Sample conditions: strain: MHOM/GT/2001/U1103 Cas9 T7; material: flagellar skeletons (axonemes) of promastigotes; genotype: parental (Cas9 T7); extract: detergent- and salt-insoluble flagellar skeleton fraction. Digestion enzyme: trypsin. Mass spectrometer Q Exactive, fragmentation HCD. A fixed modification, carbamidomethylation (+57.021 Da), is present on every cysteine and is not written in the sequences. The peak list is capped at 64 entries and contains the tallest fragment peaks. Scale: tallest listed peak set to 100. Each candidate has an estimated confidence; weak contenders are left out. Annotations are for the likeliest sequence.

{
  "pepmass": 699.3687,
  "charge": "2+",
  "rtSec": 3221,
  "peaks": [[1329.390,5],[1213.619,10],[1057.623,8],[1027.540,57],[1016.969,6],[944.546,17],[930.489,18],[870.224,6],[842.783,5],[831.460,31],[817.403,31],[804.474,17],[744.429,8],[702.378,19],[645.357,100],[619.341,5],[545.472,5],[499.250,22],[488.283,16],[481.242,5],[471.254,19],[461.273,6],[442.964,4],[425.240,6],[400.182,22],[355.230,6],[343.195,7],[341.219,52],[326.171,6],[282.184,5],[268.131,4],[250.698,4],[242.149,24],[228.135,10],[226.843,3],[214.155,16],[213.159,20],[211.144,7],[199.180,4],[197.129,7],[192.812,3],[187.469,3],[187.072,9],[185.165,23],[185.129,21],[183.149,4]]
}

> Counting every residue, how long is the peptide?
The peptide has 13 residues.

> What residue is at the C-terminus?
Arginine, R.

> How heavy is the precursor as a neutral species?
From (m/z − 1.00728) × 2 we get 1396.723 Da.

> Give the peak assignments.
y4	488.283
y6 +VD	702.378
y7 +D	817.403
y8 +L	930.489
y9 +P	1027.540
b2 +AL	185.129
b3 +G	242.149
y4-NH3	471.254
a3	214.155
int. PLD	326.171
int. PLDV	425.240

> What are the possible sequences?
ALGEPLDVDEALR
Confidence: confident, 99%
Probable co-eluting peptide: IVQLLSVPSTNVK (2+, m/z 699.42): b2 213.159, b3 341.219, y4 461.273, y6 645.357, y7 744.429, y8 831.460, y9 944.546, y10 1057.623